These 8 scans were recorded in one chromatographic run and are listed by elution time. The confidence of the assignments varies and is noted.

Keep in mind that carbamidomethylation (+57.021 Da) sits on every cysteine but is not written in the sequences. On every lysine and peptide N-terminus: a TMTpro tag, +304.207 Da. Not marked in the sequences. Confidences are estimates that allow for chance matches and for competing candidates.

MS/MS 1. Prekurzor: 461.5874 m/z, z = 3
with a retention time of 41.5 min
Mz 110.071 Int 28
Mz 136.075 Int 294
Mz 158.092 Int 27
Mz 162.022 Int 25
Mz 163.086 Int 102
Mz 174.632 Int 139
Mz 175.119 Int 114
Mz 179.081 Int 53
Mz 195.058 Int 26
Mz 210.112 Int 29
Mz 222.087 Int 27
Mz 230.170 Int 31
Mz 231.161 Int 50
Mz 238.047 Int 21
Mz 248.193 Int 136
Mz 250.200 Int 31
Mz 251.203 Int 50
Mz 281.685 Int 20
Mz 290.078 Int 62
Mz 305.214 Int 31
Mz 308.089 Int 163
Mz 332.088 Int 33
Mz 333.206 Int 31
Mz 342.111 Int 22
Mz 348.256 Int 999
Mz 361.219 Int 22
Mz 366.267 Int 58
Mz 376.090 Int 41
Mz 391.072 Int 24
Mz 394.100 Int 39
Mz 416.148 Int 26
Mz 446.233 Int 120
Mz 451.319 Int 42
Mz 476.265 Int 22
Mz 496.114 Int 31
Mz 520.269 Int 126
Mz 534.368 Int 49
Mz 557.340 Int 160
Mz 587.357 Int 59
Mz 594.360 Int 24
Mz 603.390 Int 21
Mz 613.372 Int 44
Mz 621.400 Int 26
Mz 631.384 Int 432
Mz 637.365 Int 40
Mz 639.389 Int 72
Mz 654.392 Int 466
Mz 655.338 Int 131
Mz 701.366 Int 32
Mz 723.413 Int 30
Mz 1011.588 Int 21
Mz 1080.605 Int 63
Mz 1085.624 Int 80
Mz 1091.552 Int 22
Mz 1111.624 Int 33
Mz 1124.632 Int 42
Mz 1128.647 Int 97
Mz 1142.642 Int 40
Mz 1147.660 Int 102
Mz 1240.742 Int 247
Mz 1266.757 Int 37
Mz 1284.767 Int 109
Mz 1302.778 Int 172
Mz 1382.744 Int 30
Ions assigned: 175.119 = y1; 361.219 = y3; 557.340 = y5; 654.392 = y6; 231.161 = b1 2+; 281.685 = b2 2+; 158.092 = y1-NH3; 637.365 = y6-NH3; 723.413 = y7-H3PO4; 631.384 = b3-H3PO4; 1011.588 = b7-H3PO4; 1091.552 = b7-H2O; 534.368 = a2; 701.366 = a3; 1382.744 = p; 305.214 = cleaved tag
Candidate: RTS(ph)PPVSVR
Match confidence: firm, 98%
Neutral mass: 1381.740 Da

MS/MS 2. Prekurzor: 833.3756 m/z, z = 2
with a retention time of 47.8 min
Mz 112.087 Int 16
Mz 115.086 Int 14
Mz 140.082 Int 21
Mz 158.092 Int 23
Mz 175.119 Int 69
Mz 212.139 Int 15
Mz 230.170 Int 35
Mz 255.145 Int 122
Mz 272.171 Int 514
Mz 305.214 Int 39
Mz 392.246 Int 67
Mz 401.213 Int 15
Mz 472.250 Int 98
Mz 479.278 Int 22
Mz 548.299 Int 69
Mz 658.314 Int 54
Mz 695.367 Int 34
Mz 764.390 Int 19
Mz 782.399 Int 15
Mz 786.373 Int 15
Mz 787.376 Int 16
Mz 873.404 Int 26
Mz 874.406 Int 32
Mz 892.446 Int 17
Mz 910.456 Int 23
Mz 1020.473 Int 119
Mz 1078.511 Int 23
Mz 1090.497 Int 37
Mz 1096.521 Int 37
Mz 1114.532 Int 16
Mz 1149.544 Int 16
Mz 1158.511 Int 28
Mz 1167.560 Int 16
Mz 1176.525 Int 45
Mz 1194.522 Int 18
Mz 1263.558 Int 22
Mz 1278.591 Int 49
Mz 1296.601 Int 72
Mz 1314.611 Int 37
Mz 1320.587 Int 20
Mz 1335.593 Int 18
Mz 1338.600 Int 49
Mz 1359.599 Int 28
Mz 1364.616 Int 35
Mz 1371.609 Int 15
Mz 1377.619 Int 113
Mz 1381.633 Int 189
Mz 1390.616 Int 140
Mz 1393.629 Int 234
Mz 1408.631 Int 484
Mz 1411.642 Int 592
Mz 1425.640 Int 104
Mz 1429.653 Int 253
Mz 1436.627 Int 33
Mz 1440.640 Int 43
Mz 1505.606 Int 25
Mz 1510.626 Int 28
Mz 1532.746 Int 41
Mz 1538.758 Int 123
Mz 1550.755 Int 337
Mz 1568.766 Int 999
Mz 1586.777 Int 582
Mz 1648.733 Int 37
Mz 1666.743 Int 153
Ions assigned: 175.119 = y1; 272.171 = y2; 401.213 = y3; 472.250 = y4; 658.314 = y6; 786.373 = y7; 873.404 = y8; 1020.473 = y9; 392.246 = b1; 479.278 = b2; 158.092 = y1-NH3; 255.145 = y2-NH3; 1176.525 = y11-H3PO4; 548.299 = b3-H3PO4; 695.367 = b4-H3PO4; 782.399 = b5-H3PO4; 910.456 = b6-H3PO4; 1096.521 = b8-H3PO4; 1167.560 = b9-H3PO4; 1296.601 = b10-H3PO4; 112.087 = imm(R-NH3); 305.214 = cleaved tag
Candidate: SSS(ph)FSQGEAEPR
Match confidence: firm, 98%
Neutral mass: 1664.737 Da

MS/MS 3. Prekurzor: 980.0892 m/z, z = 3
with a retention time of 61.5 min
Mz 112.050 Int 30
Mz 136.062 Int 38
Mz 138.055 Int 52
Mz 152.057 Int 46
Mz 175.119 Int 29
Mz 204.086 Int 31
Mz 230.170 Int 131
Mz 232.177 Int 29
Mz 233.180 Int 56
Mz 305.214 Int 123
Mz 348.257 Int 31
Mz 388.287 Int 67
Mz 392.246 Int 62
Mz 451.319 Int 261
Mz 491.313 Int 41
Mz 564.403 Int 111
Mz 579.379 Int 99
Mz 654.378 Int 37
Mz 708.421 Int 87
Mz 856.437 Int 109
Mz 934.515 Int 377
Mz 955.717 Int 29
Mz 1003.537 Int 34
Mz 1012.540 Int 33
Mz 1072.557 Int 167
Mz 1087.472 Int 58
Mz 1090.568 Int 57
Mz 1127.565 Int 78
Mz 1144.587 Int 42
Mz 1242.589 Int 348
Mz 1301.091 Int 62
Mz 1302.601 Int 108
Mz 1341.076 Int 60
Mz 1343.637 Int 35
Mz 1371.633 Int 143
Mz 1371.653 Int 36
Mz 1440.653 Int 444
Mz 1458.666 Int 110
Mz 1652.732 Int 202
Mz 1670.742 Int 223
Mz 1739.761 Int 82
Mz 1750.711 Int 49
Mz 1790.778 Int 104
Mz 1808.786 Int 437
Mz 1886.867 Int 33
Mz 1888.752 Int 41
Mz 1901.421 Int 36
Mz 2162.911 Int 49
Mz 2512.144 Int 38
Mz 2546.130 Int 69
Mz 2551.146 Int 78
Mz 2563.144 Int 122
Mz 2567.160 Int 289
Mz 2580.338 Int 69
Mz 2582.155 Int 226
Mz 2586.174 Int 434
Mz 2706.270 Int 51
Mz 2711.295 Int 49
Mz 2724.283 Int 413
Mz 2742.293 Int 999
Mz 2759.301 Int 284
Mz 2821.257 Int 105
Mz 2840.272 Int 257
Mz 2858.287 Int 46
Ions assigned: 451.319 = y1; 579.379 = y2; 708.421 = y3; 934.515 = y5; 392.246 = b1; 491.313 = b2; 654.378 = b3; 856.437 = b5; 1012.540 = b6; 1127.565 = b7; 1242.589 = b8; 1371.633 = b9; 1750.711 = b12; 1003.537 = y6-H3PO4; 1090.568 = y7-H3PO4; 1440.653 = b10-H3PO4; 1652.732 = b12-H3PO4; 1739.761 = b13-H3PO4; 1343.637 = a9; 305.214 = cleaved tag
Candidate: SVYSDRDDES(ph)PDSS(ph)PEEQK
Match confidence: good, 95%
Neutral mass: 2937.246 Da

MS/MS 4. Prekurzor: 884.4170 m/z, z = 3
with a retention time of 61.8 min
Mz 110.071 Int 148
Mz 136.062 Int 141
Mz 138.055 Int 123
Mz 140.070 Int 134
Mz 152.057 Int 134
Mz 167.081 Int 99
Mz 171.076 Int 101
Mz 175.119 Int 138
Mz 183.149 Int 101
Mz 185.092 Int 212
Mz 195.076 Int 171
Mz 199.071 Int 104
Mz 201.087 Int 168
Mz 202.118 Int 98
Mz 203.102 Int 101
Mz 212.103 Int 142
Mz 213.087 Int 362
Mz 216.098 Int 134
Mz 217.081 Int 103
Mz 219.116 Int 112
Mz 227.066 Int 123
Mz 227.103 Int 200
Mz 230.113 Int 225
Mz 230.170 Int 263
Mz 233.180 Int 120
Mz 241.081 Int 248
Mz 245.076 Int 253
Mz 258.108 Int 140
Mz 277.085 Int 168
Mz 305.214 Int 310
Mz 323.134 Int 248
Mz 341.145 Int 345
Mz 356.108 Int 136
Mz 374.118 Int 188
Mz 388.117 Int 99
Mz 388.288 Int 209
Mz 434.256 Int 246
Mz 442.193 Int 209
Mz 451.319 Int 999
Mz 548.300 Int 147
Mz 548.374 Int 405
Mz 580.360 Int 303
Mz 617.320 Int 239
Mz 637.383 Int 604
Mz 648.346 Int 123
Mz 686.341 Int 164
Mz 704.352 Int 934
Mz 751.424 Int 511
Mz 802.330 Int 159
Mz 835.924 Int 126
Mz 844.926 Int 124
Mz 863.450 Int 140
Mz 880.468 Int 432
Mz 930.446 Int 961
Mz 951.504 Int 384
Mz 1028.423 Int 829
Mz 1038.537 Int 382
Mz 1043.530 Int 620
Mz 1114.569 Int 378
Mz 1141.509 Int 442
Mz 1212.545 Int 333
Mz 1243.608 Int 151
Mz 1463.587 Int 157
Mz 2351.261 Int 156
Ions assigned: 451.319 = y1; 580.360 = y2; 637.383 = y3; 751.424 = y4; 880.468 = y5; 951.504 = y6; 1038.537 = y7; 434.256 = b1; 548.300 = b2; 802.330 = b4; 1028.423 = b6; 1141.509 = b7; 1212.545 = b8; 617.320 = b3-H2O; 704.352 = b4-H3PO4; 930.446 = b6-H3PO4; 1043.530 = b7-H3PO4; 1114.569 = b8-H3PO4; 1243.608 = b9-H3PO4; 201.087 = internal AE; 216.098 = internal SQ; 227.103 = internal PE; 258.108 = internal AEG; 305.214 = cleaved tag
Candidate: ENSS(ph)PEIAEGSQSAENGEK
Match confidence: tentative, 50%
Alternatives: ENS(ph)SPEIAEGSQSAENGEK - tentative, 45%
These differ only in where the modification sits.
Neutral mass: 2650.229 Da

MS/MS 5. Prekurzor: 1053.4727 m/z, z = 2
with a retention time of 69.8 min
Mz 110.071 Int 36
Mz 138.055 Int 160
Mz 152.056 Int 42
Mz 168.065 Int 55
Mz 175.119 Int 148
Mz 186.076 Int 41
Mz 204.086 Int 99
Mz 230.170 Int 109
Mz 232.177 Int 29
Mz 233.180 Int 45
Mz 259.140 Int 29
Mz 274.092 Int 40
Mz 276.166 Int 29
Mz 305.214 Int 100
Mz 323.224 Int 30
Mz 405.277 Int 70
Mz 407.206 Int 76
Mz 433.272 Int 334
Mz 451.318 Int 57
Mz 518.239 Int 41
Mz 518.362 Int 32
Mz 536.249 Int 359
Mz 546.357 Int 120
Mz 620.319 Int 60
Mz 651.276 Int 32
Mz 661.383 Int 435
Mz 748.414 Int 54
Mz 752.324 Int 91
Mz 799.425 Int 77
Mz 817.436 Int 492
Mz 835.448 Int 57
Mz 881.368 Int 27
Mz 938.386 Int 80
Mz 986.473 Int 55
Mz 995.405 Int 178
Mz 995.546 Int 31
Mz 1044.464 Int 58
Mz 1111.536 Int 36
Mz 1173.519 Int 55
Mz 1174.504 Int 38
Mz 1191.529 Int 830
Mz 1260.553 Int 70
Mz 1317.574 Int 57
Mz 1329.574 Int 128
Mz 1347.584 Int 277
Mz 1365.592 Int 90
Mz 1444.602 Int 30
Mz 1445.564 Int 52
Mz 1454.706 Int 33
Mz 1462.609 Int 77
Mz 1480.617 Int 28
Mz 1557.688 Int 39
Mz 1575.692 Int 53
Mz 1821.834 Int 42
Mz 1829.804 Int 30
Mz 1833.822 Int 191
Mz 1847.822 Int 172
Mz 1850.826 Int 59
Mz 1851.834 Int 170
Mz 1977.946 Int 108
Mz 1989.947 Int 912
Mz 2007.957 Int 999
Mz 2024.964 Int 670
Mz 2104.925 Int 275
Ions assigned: 175.119 = y1; 276.166 = y2; 407.206 = y3; 536.249 = y4; 651.276 = y5; 752.324 = y6; 881.368 = y7; 938.386 = y8; 995.405 = y9; 1191.529 = y11; 1445.564 = y13; 433.272 = b1; 546.357 = b2; 661.383 = b3; 748.414 = b4; 1111.536 = b7; 259.140 = y2-NH3; 518.239 = y4-H2O; 1173.519 = y11-H2O; 1174.504 = y11-NH3; 1260.553 = y12-H3PO4; 1347.584 = y13-H3PO4; 1462.609 = y14-H3PO4; 1575.692 = y15-H3PO4; 817.436 = b5-H3PO4; 405.277 = a1; 518.362 = a2; 1044.464 = p-H2O 2+; 305.214 = cleaved tag
Candidate: QIDSS(ph)PVGGETDEMTR
Match confidence: firm, 99%
Neutral mass: 2104.931 Da

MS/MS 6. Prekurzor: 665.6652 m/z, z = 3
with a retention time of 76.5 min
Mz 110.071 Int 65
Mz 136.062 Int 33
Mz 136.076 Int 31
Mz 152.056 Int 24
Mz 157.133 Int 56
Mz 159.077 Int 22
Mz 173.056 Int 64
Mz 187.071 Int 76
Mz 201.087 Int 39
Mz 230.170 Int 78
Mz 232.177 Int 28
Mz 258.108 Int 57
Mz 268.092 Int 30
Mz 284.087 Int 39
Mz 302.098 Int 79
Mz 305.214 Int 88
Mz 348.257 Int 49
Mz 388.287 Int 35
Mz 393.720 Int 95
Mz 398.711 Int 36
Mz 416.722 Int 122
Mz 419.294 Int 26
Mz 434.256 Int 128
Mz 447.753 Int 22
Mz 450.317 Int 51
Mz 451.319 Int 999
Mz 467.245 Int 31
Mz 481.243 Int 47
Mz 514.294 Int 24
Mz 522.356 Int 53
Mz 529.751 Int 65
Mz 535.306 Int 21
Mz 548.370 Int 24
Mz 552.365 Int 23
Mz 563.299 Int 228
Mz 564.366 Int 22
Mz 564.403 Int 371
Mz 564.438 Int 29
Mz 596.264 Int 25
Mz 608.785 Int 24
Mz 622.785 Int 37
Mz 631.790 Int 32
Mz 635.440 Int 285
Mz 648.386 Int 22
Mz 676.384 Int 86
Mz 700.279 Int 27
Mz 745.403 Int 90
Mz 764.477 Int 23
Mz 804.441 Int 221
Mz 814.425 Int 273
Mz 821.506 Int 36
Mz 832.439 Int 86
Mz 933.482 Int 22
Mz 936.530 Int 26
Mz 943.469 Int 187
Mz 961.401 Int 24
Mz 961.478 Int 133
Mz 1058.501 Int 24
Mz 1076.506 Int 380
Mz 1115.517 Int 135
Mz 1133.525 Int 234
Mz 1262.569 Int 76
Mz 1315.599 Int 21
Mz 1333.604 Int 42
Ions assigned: 451.319 = y1; 564.403 = y2; 635.440 = y3; 764.477 = y4; 821.506 = y5; 936.530 = y6; 434.256 = b1; 563.299 = b2; 676.384 = b3; 745.403 = b4-H3PO4; 832.439 = b5-H3PO4; 961.478 = b6-H3PO4; 1076.506 = b7-H3PO4; 1133.525 = b8-H3PO4; 1262.569 = b9-H3PO4; 1333.604 = b10-H3PO4; 535.306 = a2; 648.386 = a3; 159.077 = internal GE-CO; 173.056 = internal DG; 187.071 = internal GE; 201.087 = internal EA; 258.108 = internal GEA; 284.087 = internal EDG-H2O; 302.098 = internal EDG; 305.214 = cleaved tag
Candidate: EELS(ph)SEDGEAIK
Match confidence: fair, 70%
Alternatives: EELSS(ph)EDGEAIK - speculative, 25%
These differ only in where the modification sits.
Neutral mass: 1993.974 Da

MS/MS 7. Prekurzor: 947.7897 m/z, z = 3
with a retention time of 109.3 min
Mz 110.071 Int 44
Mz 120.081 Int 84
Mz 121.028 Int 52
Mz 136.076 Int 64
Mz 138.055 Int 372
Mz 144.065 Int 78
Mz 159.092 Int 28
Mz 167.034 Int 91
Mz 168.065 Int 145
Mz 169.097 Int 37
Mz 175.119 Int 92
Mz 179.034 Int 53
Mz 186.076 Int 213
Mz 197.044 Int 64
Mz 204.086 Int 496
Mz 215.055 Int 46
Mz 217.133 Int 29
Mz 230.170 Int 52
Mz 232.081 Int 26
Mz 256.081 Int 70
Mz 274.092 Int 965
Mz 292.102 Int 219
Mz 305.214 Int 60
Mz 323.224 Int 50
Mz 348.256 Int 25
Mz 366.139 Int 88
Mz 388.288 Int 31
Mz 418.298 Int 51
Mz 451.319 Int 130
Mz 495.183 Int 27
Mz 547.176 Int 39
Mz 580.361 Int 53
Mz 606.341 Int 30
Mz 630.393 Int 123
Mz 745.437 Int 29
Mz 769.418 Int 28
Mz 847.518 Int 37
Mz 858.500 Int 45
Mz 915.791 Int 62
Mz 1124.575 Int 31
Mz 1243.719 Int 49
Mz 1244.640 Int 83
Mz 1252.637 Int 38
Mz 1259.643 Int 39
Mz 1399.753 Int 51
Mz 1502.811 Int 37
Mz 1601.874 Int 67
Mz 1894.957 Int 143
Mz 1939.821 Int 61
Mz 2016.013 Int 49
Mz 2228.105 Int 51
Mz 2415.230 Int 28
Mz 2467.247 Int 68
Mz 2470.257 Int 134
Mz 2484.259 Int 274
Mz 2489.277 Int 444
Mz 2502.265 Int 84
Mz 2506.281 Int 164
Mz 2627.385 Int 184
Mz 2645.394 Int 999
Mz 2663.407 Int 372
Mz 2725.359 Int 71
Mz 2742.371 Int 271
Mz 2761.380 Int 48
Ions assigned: 175.119 = y1; 630.393 = y6; 858.500 = y8; 418.298 = b1; 305.214 = cleaved tag
Candidate: LANS(ph)TASVSRGS(ph)MQELDTLAGLR
Match confidence: speculative, 15%
Alternatives: LANS(ph)TASVS(ph)RGSMQELDTLAGLR - speculative, 10%; LANS(ph)TAS(ph)VSRGSMQELDTLAGLR - speculative, 10%; LANST(ph)ASVSRGS(ph)MQELDTLAGLR - speculative, 5%; something unlisted - tentative, 60%
These differ only in where the modification sits.
Neutral mass: 2840.347 Da

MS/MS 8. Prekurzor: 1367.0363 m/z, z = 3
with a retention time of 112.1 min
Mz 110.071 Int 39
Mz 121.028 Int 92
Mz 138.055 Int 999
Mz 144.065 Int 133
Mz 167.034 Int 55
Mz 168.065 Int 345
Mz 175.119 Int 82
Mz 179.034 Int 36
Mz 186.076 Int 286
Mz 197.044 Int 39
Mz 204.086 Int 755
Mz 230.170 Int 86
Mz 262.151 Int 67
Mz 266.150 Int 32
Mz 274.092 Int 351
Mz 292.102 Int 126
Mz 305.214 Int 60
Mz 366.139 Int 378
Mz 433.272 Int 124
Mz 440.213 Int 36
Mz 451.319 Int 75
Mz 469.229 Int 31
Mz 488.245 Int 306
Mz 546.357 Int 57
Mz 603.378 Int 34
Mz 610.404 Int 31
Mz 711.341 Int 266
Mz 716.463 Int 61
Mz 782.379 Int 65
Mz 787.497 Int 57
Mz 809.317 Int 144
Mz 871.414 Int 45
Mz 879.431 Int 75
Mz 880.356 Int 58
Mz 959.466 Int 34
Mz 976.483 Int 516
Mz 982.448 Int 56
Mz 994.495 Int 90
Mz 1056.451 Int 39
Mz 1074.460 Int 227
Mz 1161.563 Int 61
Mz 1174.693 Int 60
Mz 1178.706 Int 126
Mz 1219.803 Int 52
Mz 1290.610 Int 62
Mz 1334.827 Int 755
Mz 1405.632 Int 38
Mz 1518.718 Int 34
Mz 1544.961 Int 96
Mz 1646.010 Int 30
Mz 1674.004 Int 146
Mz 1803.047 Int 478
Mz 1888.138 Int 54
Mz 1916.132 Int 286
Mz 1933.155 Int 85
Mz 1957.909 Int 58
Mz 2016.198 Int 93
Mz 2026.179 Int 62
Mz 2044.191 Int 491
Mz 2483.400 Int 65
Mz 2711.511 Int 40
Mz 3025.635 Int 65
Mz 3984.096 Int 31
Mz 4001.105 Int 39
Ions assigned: 175.119 = y1; 262.151 = y2; 488.245 = y4; 809.317 = y7; 880.356 = y8; 1074.460 = y10; 433.272 = b1; 546.357 = b2; 603.378 = b3; 716.463 = b4; 787.497 = b5; 1219.803 = b6; 610.404 = b6 2+; 1334.827 = b7; 1544.961 = b9; 1674.004 = b10; 1803.047 = b11; 1916.132 = b12; 2044.191 = b13; 2483.400 = b17; 2711.511 = b19; 3025.635 = b22; 711.341 = y7-H3PO4; 782.379 = y8-H3PO4; 879.431 = y9-H3PO4; 976.483 = y10-H3PO4; 1056.451 = y10-H2O; 1161.563 = y12-H3PO4; 1290.610 = y13-H3PO4; 1405.632 = y14-H3PO4; 1518.718 = y15-H3PO4; 1957.909 = y19-H3PO4; 2026.179 = b13-H2O; 1646.010 = a10; 1888.138 = a12; 2016.198 = a13; 266.150 = internal PPA; 440.213 = internal PLND; 469.229 = internal PLEE; 305.214 = cleaved tag
Candidate: QLGLAKDPLEEIQPLNDLDEGQPPAPGS(ph)PESR
Match confidence: firm, 99%
Neutral mass: 4098.087 Da

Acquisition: Origin (species): Rattus norvegicus. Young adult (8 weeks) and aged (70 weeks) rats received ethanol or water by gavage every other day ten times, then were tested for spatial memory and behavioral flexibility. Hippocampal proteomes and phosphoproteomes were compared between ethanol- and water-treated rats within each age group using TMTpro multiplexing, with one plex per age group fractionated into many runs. Sample details: material: hippocampus; time: aged (70 weeks old at start); extract: phosphopeptide enrichment; tmt mix: ethanol gavage and water gavage rats; fraction: 11. Protease: trypsin. Instrument | Q Exactive HF.